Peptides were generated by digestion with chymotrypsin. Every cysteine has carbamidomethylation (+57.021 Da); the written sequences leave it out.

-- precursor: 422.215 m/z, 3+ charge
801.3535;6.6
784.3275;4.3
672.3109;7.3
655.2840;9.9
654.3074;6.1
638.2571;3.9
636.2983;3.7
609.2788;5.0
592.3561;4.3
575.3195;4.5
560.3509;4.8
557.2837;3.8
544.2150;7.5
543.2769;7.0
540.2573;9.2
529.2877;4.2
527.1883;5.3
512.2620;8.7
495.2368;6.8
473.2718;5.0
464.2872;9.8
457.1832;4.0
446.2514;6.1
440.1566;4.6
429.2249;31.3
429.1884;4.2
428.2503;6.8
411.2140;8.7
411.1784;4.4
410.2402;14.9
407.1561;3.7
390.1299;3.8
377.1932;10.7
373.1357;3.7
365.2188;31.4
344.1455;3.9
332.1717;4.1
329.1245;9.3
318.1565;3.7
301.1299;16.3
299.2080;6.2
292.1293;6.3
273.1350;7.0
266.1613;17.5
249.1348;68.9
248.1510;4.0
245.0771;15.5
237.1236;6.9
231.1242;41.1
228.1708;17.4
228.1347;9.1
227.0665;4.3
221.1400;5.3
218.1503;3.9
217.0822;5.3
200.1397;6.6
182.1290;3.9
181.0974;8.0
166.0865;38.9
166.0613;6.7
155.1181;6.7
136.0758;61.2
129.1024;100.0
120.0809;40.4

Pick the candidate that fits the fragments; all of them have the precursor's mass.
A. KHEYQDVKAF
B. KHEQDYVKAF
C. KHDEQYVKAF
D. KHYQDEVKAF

The answer is D. Per candidate, the matched b and y ions number 6 for A, 6 for B, 6 for C and 9 for D.

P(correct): 99%
Labelled peaks:
  166.09 y1
  237.12 y2
  365.22 y3
  464.29 y4
  266.16 b2
  429.22 b3
  557.28 b4
  672.31 b5
  801.35 b6
  575.32 y5-H2O
  248.15 b2-H2O
  249.13 b2-NH3
  411.21 b3-H2O
  540.26 b4-NH3
  655.28 b5-NH3
  784.33 b6-NH3
  529.29 a4
  200.14 int. KA
  217.08 int. DE-CO
  227.07 int. DE-H2O
  228.17 int. VK
  245.08 int. DE
  273.14 int. HY-CO
  292.13 int. YQ
  299.21 int. VKA
  301.13 int. HY
  344.15 int. DEV
  373.14 int. QDE
  407.16 int. YQD
  428.25 int. EVKA
  429.19 int. HYQ
  544.22 int. HYQD
  120.08 immonium F
  136.08 immonium Y